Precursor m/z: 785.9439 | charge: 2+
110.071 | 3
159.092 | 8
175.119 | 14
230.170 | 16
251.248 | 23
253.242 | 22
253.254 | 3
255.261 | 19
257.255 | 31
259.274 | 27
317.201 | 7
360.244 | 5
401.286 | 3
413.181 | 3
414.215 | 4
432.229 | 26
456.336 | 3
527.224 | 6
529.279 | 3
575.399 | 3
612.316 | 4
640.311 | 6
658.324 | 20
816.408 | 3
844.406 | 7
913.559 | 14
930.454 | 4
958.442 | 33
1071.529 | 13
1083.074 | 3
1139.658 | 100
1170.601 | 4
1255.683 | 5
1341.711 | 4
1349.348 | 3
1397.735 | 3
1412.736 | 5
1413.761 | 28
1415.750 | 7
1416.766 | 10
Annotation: 175.119: y1 +R, 401.286: y3 +IL, 913.559: y7, 1139.658: y9 +PE, 317.201: b1 +(+229.16)-S, 432.229: b2 +D, 529.279: b3 +P, 658.324: b4 +E, 844.406: b5 +W, 958.442: b6 +N, 1071.529: b7 +I, 1170.601: b8 +V, 414.215: b2-H2O, 640.311: b4-H2O, 816.408: a5, 930.454: a6, 413.181: int. PEW, 527.224: int. PEWN, 159.092: Imm-W, 230.170: tag ion
Match: (+229.16)-SDPEWNIVILR
ID confidence: 0.99
Chemical formula: C69[13C]4H116N17[15N]O20 | Calculated monoisotopic mass: 1569.8718 Da | Precursor error: +0.9 ppm | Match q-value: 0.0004 | Species: Mytilus galloprovincialis | Precursor neutral mass: 1569.873 Da

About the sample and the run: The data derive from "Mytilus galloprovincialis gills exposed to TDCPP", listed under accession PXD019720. This one is from Mytilus galloprovincialis. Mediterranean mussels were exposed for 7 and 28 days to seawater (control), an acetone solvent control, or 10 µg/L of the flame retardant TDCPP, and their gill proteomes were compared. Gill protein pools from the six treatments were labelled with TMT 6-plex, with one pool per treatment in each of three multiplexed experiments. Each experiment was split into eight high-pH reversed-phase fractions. Sample details: run type: fraction series; material: gills; mixed conditions: control, solvent control (acetone) and TDCPP 10 µg/L at 7 and 28 days; extract: high pH reversed-phase peptide fraction; fraction: fraction 5. Cleaved with trypsin. Source instrument: LTQ Orbitrap Elite.